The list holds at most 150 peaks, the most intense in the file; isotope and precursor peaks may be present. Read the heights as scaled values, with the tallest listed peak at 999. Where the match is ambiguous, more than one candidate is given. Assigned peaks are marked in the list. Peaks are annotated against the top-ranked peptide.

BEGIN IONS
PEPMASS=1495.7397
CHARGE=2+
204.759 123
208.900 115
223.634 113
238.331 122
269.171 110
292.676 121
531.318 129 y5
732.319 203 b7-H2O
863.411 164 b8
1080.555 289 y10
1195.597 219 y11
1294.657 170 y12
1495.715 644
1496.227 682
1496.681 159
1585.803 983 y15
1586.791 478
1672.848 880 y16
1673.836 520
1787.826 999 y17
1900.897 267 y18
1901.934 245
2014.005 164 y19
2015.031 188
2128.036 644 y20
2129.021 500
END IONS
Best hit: TDGTDFLINLIDSPGHVDFSSEVTAALR
Posterior probability: 0.90
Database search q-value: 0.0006; Protein: Elongation factor 2 (BJF96_g2398, A0A2J8CTE7); Observed mass: 2989.465 Da; Order not shown by the fragments: T1-I8, P14-H16, F19-V23, T24-R28

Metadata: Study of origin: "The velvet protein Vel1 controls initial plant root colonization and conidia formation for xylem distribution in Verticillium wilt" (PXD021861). Species: Verticillium dahliae JR2. The sample: strain: JR2; material: mycelium; medium: potato dextrose medium; time: 72 h growth; extract: GFP-Trap affinity pull-down. Proteins were cut into peptides with trypsin. Acquired on Q Exactive HF. These are deconvoluted peaks, so an ion of higher charge, the precursor included, can appear at its 1+ m/z.